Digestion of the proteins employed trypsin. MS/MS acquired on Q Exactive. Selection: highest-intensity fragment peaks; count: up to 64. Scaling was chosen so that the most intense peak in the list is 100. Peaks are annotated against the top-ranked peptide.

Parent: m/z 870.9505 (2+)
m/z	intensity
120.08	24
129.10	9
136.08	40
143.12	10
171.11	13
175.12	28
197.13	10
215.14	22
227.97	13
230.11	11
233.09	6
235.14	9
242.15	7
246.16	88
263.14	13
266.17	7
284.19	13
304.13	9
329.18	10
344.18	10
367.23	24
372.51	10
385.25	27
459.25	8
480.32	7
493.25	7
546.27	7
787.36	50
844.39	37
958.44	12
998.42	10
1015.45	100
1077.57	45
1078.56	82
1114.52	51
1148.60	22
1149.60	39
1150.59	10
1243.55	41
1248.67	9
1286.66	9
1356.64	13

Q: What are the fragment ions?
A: 143.12 a2+, 171.11 b2+, 175.12 y1+, 197.13 LT-H2O internal, 215.14 LT internal, 246.16 y2+, 344.18 TLE internal, 367.23 b4-H2O+, 385.25 b4+, 480.32 b5-H2O+, 546.27 y6+, 787.36 y9+, 844.39 y10+, 958.44 y11+, 998.42 y12-NH3+, 1015.45 y12+, 1114.52 y13+, 1243.55 y14+, 1248.67 b14-H2O+, 1356.64 y15+

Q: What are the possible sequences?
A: GLLTLEVGNGPGSAGGDAR
Posterior probability: 99%

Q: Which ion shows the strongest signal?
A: Ion: y12+. m/z: 1015.45. Corresponds to the last 12 residues (GNGPGSAGGDAR), charge 1+.